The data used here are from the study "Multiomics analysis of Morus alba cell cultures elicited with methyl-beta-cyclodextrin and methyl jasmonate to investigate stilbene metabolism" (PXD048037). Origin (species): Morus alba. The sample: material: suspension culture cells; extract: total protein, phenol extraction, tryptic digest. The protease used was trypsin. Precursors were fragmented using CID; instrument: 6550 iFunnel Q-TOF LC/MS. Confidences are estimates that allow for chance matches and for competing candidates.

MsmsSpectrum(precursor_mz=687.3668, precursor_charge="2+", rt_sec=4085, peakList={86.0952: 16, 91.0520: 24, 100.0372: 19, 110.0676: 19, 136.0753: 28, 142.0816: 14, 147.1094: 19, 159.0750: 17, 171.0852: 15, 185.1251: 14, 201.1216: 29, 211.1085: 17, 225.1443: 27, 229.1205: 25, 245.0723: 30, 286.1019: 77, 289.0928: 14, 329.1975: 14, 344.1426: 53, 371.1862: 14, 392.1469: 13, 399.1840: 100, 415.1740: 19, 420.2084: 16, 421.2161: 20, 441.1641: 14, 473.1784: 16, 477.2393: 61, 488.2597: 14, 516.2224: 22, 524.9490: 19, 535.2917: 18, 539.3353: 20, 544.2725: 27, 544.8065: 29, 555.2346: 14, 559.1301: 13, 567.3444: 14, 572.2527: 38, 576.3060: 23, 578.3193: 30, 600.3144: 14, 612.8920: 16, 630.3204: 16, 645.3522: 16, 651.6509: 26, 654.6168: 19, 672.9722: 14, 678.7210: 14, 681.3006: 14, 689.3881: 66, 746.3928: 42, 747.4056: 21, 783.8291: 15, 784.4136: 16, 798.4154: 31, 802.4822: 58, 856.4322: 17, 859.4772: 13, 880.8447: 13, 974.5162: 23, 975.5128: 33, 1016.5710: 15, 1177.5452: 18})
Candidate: DLDEVILVGGSTR (99%)
Chemical formula: C58H100N16O22
Precursor error: -0.6 ppm
Explained intensity: 28%
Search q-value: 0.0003
Measured neutral mass: 1372.719 Da
Order not shown by the fragments: D1-L2, G9-R13
Assigned peaks:
mz,ion
86.0952,immonium L/I
201.1216,a2+
211.1085,b2-H2O+
229.1205,b2+
344.1426,b3+
473.1784,b4+
477.2393,y5+
572.2527,b5+
576.3060,y6+
689.3881,y7+
798.4154,b7+
802.4822,y8+